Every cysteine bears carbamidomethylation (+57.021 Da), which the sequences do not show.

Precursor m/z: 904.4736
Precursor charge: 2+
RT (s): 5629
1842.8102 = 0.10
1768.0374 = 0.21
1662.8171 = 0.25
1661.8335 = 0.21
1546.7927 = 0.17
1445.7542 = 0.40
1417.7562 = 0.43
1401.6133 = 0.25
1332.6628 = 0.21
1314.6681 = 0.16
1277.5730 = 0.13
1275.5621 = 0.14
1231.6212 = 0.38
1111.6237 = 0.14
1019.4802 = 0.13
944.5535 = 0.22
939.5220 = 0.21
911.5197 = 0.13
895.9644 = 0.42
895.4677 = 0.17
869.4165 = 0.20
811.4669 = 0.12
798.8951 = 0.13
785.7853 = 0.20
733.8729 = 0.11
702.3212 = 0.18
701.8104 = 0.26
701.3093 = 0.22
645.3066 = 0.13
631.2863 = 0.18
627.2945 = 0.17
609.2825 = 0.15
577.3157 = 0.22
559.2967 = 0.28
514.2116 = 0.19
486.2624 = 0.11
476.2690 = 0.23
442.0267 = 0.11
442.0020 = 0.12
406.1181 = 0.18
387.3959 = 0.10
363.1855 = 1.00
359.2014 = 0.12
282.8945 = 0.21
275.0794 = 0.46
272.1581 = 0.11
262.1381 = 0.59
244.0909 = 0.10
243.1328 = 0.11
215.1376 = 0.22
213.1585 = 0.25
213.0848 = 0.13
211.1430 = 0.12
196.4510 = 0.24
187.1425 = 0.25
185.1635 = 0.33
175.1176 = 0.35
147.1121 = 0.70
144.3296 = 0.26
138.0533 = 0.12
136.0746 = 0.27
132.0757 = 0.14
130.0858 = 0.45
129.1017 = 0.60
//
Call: VLEEIRAQYETITDK (confidence 0.99)
Formula: C79H130N20O28
Cleavages seen: 9 of 14
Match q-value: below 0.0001
Neutral mass: 1806.933 Da
Residues the ladder does not order: V1-L2, E4-A7, Y9-E10
Assigned peaks:
y(3): 363.1855
y(1): 147.1121
y(1)-H2O: 129.1017
y(2): 262.1381
y(1)-NH3: 130.0858
a(12): 1417.7562
precursor-NH3++: 895.9644
b(12): 1445.7542
b(10): 1231.6212
a(2): 185.1635
imm Y: 136.0746
b(2): 213.1585
internal-TI-CO: 187.1425
y(4): 476.2690
y(5): 577.3157
internal-TI: 215.1376
b(8): 939.5220
b(11): 1332.6628
b(14): 1661.8335
y(7): 869.4165
b(13): 1546.7927
precursor-H2O++: 895.4677
b(11)-H2O: 1314.6681
a(8): 911.5197
b(7): 811.4669
internal-LE: 243.1328
y(12)++: 733.8729

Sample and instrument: Taxonomy: Sparus aurata. Conditions of this sample: material: skin mucus; treatment: hypoxia. Proteins were proteolysed with trypsin. The mass spectrometer used for acquisition was Q Exactive.